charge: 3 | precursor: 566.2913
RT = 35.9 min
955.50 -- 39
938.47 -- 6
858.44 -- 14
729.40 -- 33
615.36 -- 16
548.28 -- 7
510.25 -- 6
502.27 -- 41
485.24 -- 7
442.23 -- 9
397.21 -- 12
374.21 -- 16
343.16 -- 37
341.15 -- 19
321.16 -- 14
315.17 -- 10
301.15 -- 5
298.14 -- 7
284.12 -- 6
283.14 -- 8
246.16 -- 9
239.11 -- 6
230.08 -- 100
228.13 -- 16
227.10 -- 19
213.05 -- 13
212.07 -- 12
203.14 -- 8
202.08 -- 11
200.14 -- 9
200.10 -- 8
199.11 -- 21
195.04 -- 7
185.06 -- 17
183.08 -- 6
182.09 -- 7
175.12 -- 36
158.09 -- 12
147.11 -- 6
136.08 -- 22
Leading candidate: DNLVQATPENIQQAR
Conf.: very strong
Calculated mass: 1695.8540 Da; Cleavages seen: 11 of 14; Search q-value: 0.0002; From protein: Inter-alpha-trypsin inhibitor heavy chain H3 (ITIH3, F7AE68); Position in protein: 327-341; Protein's organism: Equus caballus; Observed mass: 1695.852 Da
What each peak is:
955.50 -- 39 y8
938.47 -- 6 y8-NH3
858.44 -- 14 y7
729.40 -- 33 y6
615.36 -- 16 y5
548.28 -- 7 ?
510.25 -- 6 ?
502.27 -- 41 y4
485.24 -- 7 y4-NH3
442.23 -- 9 b4
397.21 -- 12 ?
374.21 -- 16 y3
343.16 -- 37 b3
341.15 -- 19 internal PEN
321.16 -- 14 ?
315.17 -- 10 a3
301.15 -- 5 internal QAT
298.14 -- 7 ?
284.12 -- 6 ?
283.14 -- 8 internal QAT-H2O
246.16 -- 9 y2
239.11 -- 6 ?
230.08 -- 100 b2
228.13 -- 16 internal NL
227.10 -- 19 internal PE
213.05 -- 13 b2-NH3
212.07 -- 12 b2-H2O
203.14 -- 8 ?
202.08 -- 11 a2
200.14 -- 9 internal NL-CO
200.10 -- 8 internal QA
199.11 -- 21 internal TP
195.04 -- 7 ?
185.06 -- 17 ?
183.08 -- 6 ?
182.09 -- 7 ?
175.12 -- 36 y1
158.09 -- 12 y1-NH3
147.11 -- 6 ?
136.08 -- 22 ?

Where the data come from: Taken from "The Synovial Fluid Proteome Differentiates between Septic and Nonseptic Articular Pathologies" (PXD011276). Material from Equus caballus was analysed. Recorded for this sample: material: synovial fluid; health: healthy; collection: post mortem, abattoir; extract: ProteoMiner low-abundance protein enrichment, on-bead tryptic digest. Digestion protease: trypsin. The mass spectrometer used for acquisition was Q Exactive.